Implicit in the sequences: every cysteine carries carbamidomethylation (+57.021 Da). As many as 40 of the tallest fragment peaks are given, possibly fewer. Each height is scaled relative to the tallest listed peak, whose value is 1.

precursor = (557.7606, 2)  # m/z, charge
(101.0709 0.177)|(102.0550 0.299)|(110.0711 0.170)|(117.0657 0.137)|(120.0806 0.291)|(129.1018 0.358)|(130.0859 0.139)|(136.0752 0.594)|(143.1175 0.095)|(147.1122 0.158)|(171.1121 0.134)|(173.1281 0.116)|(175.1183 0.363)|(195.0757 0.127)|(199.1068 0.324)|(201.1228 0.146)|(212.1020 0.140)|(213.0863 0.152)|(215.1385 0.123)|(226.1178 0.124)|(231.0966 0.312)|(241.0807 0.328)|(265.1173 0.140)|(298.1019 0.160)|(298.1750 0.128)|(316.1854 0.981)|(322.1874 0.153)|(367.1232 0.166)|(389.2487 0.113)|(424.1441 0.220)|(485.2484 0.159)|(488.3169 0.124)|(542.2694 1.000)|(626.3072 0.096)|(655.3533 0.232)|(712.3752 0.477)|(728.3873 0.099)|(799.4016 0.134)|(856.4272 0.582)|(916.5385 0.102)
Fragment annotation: 542.2694 -> y4+ | 136.0752 -> imm(Y) | 856.4272 -> y8+ | 712.3752 -> y6+ | 175.1183 -> y1+ | 241.0807 -> b2-H2O+ | 231.0966 -> a2+ | 102.0550 -> a1+ | 120.0806 -> imm(F) | 655.3533 -> y5+ | 298.1019 -> b3-H2O+ | 485.2484 -> y3+ | 322.1874 -> y2+ | 171.1121 -> int. GL | 799.4016 -> y7+ | 143.1175 -> int. GL-CO
Ranked matches:
1. EEGSGLGYFR (99%)
Modified residues: none | Formula: C49H71N13O17 | Calculated mass: 1113.5091 Da | Precursor mass error: -2.2 ppm | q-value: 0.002 | Protein match: Protocadherin-like protein (LOC116305383, A0A6P8IZC5) | Residues: 508-517 | Cleavage: one end was not made by the enzyme | Residues the ladder does not order: none

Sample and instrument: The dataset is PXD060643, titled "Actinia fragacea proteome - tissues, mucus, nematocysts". The sample was taken from Actinia fragacea. Conditions of this sample: extract: SDT buffer protein extract, trypsin digest. The digest was prepared with trypsin. Mass spectrometer Q Exactive HF, fragmentation HCD.